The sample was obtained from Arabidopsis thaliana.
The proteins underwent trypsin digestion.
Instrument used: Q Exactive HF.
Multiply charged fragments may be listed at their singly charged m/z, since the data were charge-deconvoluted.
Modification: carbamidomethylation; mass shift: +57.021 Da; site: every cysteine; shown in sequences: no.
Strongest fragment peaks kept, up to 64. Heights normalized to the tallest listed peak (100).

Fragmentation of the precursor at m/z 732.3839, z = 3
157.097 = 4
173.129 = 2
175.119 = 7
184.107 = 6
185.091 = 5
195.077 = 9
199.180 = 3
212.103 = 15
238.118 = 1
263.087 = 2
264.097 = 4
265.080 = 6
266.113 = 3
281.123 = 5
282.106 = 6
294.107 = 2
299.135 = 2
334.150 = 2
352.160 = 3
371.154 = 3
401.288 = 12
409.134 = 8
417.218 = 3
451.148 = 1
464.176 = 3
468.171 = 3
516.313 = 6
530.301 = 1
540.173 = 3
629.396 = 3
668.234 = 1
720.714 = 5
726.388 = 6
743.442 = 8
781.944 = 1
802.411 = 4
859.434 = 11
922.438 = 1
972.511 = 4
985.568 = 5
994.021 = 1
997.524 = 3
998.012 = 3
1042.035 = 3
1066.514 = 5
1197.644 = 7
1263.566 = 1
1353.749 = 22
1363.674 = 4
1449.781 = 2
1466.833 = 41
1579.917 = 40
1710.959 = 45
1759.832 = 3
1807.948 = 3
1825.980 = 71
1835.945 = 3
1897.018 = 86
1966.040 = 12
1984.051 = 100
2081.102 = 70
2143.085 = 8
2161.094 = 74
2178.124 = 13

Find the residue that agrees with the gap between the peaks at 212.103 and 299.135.
The gap equals 87.032 and corresponds to serine (S), which has a residue mass of 87.032.

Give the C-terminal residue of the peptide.
Arginine (R)

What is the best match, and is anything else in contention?
1. NPSADMLLRPDELNLDLIR - 0.90

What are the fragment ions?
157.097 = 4 [int. PS-CO]
173.129 = 2 [?]
175.119 = 7 [y1]
184.107 = 6 [a2]
185.091 = 5 [int. PS]
195.077 = 9 [b2-NH3]
199.180 = 3 [?]
212.103 = 15 [b2]
238.118 = 1 [?]
263.087 = 2 [?]
264.097 = 4 [?]
265.080 = 6 [?]
266.113 = 3 [?]
281.123 = 5 [b3-H2O]
282.106 = 6 [b3-NH3]
294.107 = 2 [?]
299.135 = 2 [b3]
334.150 = 2 [?]
352.160 = 3 [b4-H2O]
371.154 = 3 [int. PSAD]
401.288 = 12 [y3]
409.134 = 8 [?]
417.218 = 3 [?]
451.148 = 1 [?]
464.176 = 3 [?]
468.171 = 3 [b5-NH3]
516.313 = 6 [y4]
530.301 = 1 [?]
540.173 = 3 [?]
629.396 = 3 [y5]
668.234 = 1 [?]
720.714 = 5 [?]
726.388 = 6 [p-H2O^3+]
743.442 = 8 [y6]
781.944 = 1 [y13-NH3^2+]
802.411 = 4 [?]
859.434 = 11 [?]
922.438 = 1 [?]
972.511 = 4 [?]
985.568 = 5 [y8]
994.021 = 1 [?]
997.524 = 3 [?]
998.012 = 3 [?]
1042.035 = 3 [?]
1066.514 = 5 [?]
1197.644 = 7 [y10]
1263.566 = 1 [?]
1353.749 = 22 [y11]
1363.674 = 4 [?]
1449.781 = 2 [?]
1466.833 = 41 [y12]
1579.917 = 40 [y13]
1710.959 = 45 [y14]
1759.832 = 3 [?]
1807.948 = 3 [?]
1825.980 = 71 [y15]
1835.945 = 3 [?]
1897.018 = 86 [y16]
1966.040 = 12 [y17-H2O]
1984.051 = 100 [y17]
2081.102 = 70 [y18]
2143.085 = 8 [?]
2161.094 = 74 [?]
2178.124 = 13 [?]

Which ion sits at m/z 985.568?
That's y8 at m/z 985.568, in other words the last 8 residues (ELNLDLIR), charge 1+.